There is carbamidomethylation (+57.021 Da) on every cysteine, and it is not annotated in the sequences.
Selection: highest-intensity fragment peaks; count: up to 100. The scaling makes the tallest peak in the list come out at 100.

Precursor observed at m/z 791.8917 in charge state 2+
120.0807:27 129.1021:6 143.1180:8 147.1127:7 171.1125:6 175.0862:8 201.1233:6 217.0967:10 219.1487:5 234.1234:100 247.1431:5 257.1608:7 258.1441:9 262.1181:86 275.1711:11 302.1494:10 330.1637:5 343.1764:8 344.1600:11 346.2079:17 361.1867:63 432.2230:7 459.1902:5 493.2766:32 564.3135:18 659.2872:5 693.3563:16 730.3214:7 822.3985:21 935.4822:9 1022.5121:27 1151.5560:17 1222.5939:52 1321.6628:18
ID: NFVAESLEEAFAQK
Certainty: weak
Could also be: NFVAESIEEAFAQK (weak)
I/L variants: identical fragment masses.
Observed mass: 1581.769 Da
Ion assignments (first sequence): 120.0807 F immonium, 129.1021 y1-H2O, 143.1180 internal VA-CO, 147.1127 y1, 171.1125 internal VA, 201.1233 internal SL, 219.1487 internal FV-CO, 234.1234 a2, 247.1431 internal FV, 257.1608 y2-H2O, 258.1441 y2-NH3, 262.1181 b2, 275.1711 y2, 330.1637 internal ESL, 343.1764 b3-H2O, 344.1600 b3-NH3, 346.2079 y3, 361.1867 b3, 432.2230 b4, 493.2766 y4, 564.3135 y5, 693.3563 y6, 822.3985 y7, 935.4822 y8, 1022.5121 y9, 1151.5560 y10, 1222.5939 y11, 1321.6628 y12

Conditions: The sample: material: biological traces on historical clothing; extract: SDS-PAGE single band, trypsin digest. Digest: trypsin. MS/MS acquired on Orbitrap Astral.